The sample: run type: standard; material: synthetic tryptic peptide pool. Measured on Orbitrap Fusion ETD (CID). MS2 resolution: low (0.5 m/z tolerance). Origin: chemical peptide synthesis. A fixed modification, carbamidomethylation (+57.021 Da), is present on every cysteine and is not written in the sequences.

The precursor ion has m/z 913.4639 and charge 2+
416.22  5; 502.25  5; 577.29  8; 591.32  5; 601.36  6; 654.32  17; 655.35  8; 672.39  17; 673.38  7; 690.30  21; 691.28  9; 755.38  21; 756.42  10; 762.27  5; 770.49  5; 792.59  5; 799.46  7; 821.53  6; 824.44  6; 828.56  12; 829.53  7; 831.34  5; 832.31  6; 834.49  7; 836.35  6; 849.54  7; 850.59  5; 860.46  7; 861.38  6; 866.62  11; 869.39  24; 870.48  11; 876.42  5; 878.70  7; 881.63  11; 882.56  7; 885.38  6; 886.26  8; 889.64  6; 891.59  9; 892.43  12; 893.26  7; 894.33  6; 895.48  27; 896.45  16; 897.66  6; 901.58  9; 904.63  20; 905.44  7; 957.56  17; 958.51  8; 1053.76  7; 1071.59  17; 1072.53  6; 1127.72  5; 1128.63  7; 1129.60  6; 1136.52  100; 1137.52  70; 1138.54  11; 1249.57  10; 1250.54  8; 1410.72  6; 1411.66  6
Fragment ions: y3+ (416.22); b6+ (577.29); b7-H2O+ (672.39); b7+ (690.30); b7+ M+1 (691.28); y6+ (755.38); y6+ M+1 (756.42); y15++ (828.56); y7+ (869.39); y7+ M+1 (870.48); precursor-H2O++ (904.63); b10+ (957.56); b10+ M+1 (958.51); b11+ (1071.59); b11+ M+1 (1072.53); y10+ (1136.52); y10+ M+1 (1137.52); y11+ (1249.57); y11+ M+1 (1250.54); b14+ (1410.72); b14+ M+1 (1411.66)
Possible peptides: {"AVASTFIPGLNPQNPHY": "probable"}
Chemical formula: C84H124N22O24
Theoretical neutral mass: 1824.9159 Da
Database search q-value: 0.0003
Precursor neutral mass: 1824.913 Da